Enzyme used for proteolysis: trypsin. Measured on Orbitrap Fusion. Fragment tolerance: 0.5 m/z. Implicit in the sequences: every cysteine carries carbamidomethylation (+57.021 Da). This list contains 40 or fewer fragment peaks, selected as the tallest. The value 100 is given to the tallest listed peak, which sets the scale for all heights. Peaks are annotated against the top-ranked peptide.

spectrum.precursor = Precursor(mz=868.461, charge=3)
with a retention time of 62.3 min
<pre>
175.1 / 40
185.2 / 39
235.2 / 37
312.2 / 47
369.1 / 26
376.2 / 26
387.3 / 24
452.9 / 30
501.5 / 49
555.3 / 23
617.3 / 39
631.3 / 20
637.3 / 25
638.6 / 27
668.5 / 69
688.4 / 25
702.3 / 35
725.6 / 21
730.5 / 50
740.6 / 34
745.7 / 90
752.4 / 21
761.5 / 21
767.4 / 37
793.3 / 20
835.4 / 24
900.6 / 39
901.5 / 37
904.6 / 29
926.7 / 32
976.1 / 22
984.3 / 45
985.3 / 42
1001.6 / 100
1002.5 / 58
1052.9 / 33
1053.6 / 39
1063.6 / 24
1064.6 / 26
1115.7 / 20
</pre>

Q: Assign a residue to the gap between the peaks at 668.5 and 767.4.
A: The gap amounts to 98.9; the matching residue is valine (V) at residue mass 99.1.

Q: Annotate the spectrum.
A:
* 1001.6 = y9+
* 745.7 = b14++
* 668.5 = y6+
* 1002.5 = y9+ 13C
* 501.5 = y9++
* 312.2 = y2+
* 984.3 = y18++
* 175.1 = y1+
* 1053.6 = b20++
* 767.4 = y7+
* 702.3 = y19+++
* 740.6 = y13++
* 1052.9 = y19++
* 926.7 = y17++
* 452.9 = y8++
* 904.6 = y8+
* 369.1 = b4-H2O+
* 637.3 = b6+
* 387.3 = b4+
* 555.3 = y5+
* 752.4 = b7+
* 793.3 = b15-H2O++
* 631.3 = b12++

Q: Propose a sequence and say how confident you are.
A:
1) LTTALHDLASTHIDLPHVIGGEHR - confident